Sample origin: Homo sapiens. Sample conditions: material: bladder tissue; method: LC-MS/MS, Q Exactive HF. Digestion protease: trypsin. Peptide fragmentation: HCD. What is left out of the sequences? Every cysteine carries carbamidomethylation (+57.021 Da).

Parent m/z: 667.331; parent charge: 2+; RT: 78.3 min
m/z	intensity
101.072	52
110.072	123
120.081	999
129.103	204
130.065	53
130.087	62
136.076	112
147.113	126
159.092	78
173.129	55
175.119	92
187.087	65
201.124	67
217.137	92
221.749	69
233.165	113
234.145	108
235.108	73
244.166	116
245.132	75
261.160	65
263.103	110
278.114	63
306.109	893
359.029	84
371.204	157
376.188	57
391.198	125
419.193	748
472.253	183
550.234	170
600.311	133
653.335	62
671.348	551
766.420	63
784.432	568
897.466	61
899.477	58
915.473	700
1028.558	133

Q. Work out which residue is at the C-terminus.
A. Residue: lysine (K).

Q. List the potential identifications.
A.
* (carb)-DFLMLAQTHSK [99%]

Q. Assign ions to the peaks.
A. 101.072 is imm(Q), 110.072 is imm(H), 120.081 is imm(F), 129.103 is y1-H2O+, 130.087 is y1-NH3+, 147.113 is y1+, 217.137 is int(LM-CO), 233.165 is int(FL-CO), 234.145 is y2+, 245.132 is int(LM), 261.160 is int(FL), 278.114 is a2+, 306.109 is b2+, 371.204 is y3+, 391.198 is a3+, 419.193 is b3+, 472.253 is y4+, 550.234 is b4+, 600.311 is y5+, 653.335 is y6-H2O+, 671.348 is y6+, 766.420 is y7-H2O+, 784.432 is y7+, 897.466 is y8-H2O+, 915.473 is y8+, 1028.558 is y9+

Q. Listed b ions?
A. b2, b3 and b4.